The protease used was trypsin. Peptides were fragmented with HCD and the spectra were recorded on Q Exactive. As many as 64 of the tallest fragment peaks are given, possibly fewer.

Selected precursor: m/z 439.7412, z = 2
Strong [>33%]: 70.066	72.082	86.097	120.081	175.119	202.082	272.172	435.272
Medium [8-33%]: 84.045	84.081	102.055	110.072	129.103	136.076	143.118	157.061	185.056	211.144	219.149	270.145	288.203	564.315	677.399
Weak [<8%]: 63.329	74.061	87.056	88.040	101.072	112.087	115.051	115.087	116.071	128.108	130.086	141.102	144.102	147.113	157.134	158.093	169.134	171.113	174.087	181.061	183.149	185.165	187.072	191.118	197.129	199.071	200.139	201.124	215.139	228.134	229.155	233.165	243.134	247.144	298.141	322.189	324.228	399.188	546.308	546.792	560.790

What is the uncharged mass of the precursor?
877.468 Da = 2 × (m/z − 1.00728).

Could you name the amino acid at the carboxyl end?
R = arginine.

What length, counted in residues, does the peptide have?
It has 7 residues.

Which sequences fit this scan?
SNLEFLR
Conf.: 0.99
Other candidates: -

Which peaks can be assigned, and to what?
84.05: imm. E-H2O
86.10: imm. L/I
87.06: imm. N
102.06: imm. E
112.09: imm. R-NH3
120.08: imm. F
158.09: y1-NH3
174.09: a2
175.12: y1
185.06: b2-NH3
200.14: internal NL-CO
202.08: b2
215.14: internal LE-CO
228.13: internal NL
243.13: internal LE
288.20: y2
298.14: b3-NH3
435.27: y3
546.31: y4-H2O
564.32: y4
677.40: y5